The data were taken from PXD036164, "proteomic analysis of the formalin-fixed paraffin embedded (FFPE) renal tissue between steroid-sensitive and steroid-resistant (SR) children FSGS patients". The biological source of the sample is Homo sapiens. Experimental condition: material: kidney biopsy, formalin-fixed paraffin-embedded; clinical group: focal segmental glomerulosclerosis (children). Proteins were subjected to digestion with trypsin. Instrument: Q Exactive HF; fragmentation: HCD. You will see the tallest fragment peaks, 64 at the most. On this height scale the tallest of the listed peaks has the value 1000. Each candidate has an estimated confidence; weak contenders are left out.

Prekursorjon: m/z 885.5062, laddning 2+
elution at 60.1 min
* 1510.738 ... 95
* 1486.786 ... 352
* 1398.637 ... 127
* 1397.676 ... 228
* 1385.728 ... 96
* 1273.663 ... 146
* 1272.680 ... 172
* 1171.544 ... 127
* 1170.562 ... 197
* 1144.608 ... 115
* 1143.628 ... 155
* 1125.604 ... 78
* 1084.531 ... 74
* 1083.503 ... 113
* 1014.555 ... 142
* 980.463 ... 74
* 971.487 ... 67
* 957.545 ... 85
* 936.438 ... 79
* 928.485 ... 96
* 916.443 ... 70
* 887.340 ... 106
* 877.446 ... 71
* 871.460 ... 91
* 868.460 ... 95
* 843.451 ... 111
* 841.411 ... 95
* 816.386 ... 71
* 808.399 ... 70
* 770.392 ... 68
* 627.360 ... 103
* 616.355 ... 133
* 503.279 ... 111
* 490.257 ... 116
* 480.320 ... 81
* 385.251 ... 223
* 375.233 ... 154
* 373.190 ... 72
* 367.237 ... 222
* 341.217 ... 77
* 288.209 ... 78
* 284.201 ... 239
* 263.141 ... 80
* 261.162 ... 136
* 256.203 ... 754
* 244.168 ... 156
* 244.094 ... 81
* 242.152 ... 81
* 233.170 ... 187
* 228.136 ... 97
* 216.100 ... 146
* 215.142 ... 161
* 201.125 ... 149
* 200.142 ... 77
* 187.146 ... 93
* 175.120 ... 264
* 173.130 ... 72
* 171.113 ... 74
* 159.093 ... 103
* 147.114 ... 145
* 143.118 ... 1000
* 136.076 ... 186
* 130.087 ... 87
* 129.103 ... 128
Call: [+57.0215]-IITLEEGDIILTGTPK (medium)
Peak identities:
129.103: y1-18
130.087: y1-17
143.118: a1
147.114: y1
171.113: b1
187.146: int. IT-28
215.142: int. IT
244.168: y2
256.203: a2
284.201: b2
367.237: b3-18
385.251: b3
480.320: b4-18
503.279: y5
616.355: y6
627.360: b5
957.545: y9
1125.604: y11-18
1143.628: y11
1272.680: y12
1385.728: y13
1486.786: y14